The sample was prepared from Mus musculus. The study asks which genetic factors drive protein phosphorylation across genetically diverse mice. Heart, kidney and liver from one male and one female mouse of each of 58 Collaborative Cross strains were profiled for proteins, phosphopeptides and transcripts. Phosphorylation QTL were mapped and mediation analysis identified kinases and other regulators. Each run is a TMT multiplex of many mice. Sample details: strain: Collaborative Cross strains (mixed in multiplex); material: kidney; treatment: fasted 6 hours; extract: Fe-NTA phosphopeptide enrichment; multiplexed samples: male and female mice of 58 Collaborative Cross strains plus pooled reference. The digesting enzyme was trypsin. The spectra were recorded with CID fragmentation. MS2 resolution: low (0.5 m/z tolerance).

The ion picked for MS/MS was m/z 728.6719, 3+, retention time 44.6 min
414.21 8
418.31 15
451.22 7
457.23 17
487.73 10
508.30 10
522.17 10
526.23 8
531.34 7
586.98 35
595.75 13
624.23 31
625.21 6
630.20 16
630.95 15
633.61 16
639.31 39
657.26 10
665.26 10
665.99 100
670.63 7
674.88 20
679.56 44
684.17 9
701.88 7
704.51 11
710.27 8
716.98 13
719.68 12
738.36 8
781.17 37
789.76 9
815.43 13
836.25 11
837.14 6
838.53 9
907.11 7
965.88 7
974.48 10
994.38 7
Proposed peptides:
1. (+304.21)-LPATSAESESAVIS(+79.97)DGEH - good
Modifications: a TMTpro tag on the N-terminus and phosphorylation on S14 | Monoisotopic mass: 2182.9956 Da | Precursor error: -0.8 ppm | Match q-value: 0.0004 | Source protein: Hydroxymethylglutaryl-coenzyme A synthase C-terminal domain-containing protein (Hmgcs1, Q3UJQ2) | Protein positions: 88-105 | Species: Mus musculus | Measured neutral mass: 2182.994 Da | Order not shown by the fragments: P2-A6, S10-A11, V12-I13, D15-H18
Ion assignments:
m/z 457.23: y4
m/z 624.23: y5
m/z 836.25: y7
m/z 994.38: y9
m/z 670.63: y12++
m/z 418.31: b1
m/z 974.48: b7
m/z 531.34: b8++
m/z 595.75: b9++
m/z 674.88: b11++
m/z 781.17: b13++
m/z 526.23: y5-H3PO4
m/z 738.36: y7-H3PO4
m/z 586.98: b9-H2O++
m/z 665.99: b11-H2O++
m/z 815.43: b14-H3PO4++
m/z 965.88: b17-H3PO4++
m/z 639.31: b10++ or y6-H3PO4
m/z 625.21: y5 M+1
m/z 837.14: y7 M+1